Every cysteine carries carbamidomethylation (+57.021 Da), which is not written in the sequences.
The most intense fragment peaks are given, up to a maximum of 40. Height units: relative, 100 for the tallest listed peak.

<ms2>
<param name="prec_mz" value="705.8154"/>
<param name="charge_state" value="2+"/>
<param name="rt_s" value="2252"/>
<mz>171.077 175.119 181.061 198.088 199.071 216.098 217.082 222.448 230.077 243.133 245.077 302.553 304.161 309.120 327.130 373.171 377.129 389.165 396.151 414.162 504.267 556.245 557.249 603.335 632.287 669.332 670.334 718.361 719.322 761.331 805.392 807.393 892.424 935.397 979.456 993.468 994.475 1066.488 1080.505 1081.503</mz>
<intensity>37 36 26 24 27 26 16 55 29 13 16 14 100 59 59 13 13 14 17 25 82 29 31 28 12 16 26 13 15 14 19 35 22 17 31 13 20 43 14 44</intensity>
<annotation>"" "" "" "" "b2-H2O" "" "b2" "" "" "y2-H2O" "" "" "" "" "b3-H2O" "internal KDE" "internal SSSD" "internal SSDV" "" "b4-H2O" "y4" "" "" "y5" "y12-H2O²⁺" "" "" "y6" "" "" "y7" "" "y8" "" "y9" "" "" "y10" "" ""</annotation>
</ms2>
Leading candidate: ESQSSSSDVKDEL [99%]
Mods: none; Calculated monoisotopic mass: 1409.6158 Da; Explained intensity: 38%; Cleavages seen: 8 of 12; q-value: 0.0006; From protein: Protein disulfide-isomerase (KK1_038313, A0A151RCP3); Precursor neutral mass: 1409.616 Da; Order not fixed by the main ion series: E1-S2, K10-L13

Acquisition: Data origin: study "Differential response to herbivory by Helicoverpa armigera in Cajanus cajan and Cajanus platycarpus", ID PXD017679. Organism: Cajanus cajan. Experimental condition: material: leaf. Cleavage enzyme: trypsin. Instrument | Q Exactive HF.